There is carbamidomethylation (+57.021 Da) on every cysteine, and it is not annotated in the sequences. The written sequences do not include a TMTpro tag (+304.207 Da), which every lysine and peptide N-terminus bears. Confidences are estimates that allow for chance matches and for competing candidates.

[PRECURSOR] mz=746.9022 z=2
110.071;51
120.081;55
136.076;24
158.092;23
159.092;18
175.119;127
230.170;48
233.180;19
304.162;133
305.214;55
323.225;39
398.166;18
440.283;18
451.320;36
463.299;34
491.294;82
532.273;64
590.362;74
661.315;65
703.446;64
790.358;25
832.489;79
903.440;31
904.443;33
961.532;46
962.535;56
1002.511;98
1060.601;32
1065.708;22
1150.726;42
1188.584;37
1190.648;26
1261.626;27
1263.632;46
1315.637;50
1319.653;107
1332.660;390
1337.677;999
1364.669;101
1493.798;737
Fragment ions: y1 at 175.119, y2 at 304.162, y4 at 532.273, y5 at 661.315, y6 at 790.358, y7 at 903.440, y8 at 1002.511, b1 at 491.294, b2 at 590.362, b3 at 703.446, b4 at 832.489, b5 at 961.532, b6 at 1060.601, y1-NH3 at 158.092, a1 at 463.299, imm W at 159.092, intact tag at 305.214, y7 isotope at 904.443
Sequences that fit:
1) WVLEEVEER (secure, 99%)
Chemical formula: C61[13C]7H106N14[15N]2O21
Matched intensity: 27%

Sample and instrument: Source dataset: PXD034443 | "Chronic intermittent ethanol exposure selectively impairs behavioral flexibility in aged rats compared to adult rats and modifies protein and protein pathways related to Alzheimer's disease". Source organism: Rattus norvegicus. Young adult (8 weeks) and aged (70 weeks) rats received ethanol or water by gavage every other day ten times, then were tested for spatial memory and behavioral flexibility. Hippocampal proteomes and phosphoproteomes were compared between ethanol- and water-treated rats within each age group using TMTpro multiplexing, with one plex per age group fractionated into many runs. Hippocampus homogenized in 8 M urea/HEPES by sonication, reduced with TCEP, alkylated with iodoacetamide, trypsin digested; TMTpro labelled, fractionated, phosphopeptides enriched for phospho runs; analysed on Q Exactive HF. Sample conditions: material: hippocampus; time: young adult (8 weeks old at start); tmt mix: ethanol gavage and water gavage rats; fraction: 18. The peptides result from digestion with trypsin. What were the spectra measured on? Q Exactive HF.